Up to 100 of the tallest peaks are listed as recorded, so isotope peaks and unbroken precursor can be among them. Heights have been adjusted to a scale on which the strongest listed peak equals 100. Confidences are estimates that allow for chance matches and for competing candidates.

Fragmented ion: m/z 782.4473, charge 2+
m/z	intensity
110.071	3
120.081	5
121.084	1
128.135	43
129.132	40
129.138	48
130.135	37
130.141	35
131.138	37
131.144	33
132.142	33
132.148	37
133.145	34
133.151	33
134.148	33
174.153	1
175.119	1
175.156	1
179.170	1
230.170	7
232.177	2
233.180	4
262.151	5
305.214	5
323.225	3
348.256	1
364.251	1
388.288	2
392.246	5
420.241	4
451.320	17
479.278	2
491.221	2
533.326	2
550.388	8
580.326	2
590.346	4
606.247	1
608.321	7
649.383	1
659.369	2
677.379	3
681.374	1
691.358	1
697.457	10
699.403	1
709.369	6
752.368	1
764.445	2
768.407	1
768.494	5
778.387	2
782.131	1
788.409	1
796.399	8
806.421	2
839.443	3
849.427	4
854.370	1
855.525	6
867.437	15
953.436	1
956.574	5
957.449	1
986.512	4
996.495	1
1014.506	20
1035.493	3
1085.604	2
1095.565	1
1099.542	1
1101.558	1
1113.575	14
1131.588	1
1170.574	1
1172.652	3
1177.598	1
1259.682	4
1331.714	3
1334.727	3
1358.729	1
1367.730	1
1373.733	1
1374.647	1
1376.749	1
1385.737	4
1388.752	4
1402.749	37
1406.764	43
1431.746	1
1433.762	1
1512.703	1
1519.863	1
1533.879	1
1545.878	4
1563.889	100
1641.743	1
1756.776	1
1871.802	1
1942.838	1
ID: (tmtpro)-SSETSAFVK(tmtpro) (0.99)
Modified residues: a TMTpro tag on the N-terminus and a TMTpro tag on K9 | Monoisotopic mass: 1562.8801 Da | Intensity explained: 80% | Neutral mass: 1562.880 Da | Order taken from the database: none
Fragment assignments:
imm(F) 120.081
imm(F) isotope 121.084
reporter ion 128.135
reporter ion 129.132
reporter ion 129.138
reporter ion 130.135
reporter ion 130.141
reporter ion 131.138
reporter ion 131.144
reporter ion 132.142
reporter ion 132.148
reporter ion 133.145
reporter ion 133.151
reporter ion 134.148
whole tag 305.214
a1 364.251
b1 392.246
y1 451.320
b2 479.278
y2 550.388
a3 580.326
b3 608.321
a4 681.374
b4-H2O 691.358
y3 697.457
b4 709.369
a5 768.407
y4 768.494
b5-H2O 778.387
b5 796.399
a6 839.443
b6-H2O 849.427
y5 855.525
b6 867.437
y6 956.574
a7 986.512
b7-H2O 996.495
b7 1014.506
b8-H2O 1095.565
b8 1113.575
y8 1172.652
precursor 1563.889

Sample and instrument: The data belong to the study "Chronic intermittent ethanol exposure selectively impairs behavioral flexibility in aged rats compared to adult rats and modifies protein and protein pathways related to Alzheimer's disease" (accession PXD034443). This one is from Rattus norvegicus. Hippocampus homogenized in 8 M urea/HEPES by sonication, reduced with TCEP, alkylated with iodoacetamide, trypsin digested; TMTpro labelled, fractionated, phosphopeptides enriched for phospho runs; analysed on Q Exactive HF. Sample details: material: hippocampus; time: aged (70 weeks old at start); tmt mix: ethanol gavage and water gavage rats; fraction: 3. The proteins were cleaved with trypsin. Mass spectrometer: Q Exactive HF.